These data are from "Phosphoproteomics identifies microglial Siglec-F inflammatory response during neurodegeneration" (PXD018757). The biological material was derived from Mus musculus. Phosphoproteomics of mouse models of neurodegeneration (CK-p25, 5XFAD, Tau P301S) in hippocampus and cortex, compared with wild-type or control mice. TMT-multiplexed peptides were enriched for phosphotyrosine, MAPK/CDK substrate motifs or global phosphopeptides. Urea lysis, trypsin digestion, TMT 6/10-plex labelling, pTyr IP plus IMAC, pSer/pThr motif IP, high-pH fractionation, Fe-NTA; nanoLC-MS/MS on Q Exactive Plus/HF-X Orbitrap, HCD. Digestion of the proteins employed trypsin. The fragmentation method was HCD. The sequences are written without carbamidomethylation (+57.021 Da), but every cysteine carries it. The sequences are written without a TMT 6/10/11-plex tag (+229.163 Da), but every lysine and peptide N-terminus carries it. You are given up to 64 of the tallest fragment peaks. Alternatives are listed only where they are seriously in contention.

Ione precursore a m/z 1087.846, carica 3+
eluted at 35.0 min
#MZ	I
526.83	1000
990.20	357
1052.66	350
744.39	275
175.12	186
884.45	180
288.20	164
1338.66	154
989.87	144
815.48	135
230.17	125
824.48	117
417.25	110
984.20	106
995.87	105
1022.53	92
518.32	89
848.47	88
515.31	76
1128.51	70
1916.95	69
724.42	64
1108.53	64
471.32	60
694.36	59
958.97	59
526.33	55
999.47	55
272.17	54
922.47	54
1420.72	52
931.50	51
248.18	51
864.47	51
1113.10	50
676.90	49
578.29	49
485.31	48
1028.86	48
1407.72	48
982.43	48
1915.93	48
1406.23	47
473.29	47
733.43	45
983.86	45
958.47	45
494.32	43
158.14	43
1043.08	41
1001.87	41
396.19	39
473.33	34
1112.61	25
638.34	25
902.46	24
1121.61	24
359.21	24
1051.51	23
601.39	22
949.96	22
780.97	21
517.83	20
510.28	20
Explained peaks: 526.83 = b5-H3PO4(2+), 1052.66 = b5-H3PO4, 744.39 = y6, 175.12 = y1, 884.45 = y8-H3PO4, 288.20 = y2, 1338.66 = y12-H3PO4, 230.17 = whole tag, 417.25 = y3, 515.31 = b2, 1128.51 = y10-H3PO4, 724.42 = b9-H3PO4(2+), 999.47 = y9-H3PO4, 864.47 = b11-H3PO4(2+), 485.31 = b4(2+), 982.43 = y8, 396.19 = int PPSN, 359.21 = b1, 780.97 = b10-H3PO4(2+)
Assignment: ERPKT(+79.97)PPSNLS(+79.97)PIEDAS(+79.97)PTEELR
Posterior probability: 98%
Intensity explained: 52%
From protein: Protein piccolo (Pclo, Q9QYX7)
Protein positions: 1756-1778
Stretches of unproven order: P3-K4, T5-D15, A16-S17, P18-E20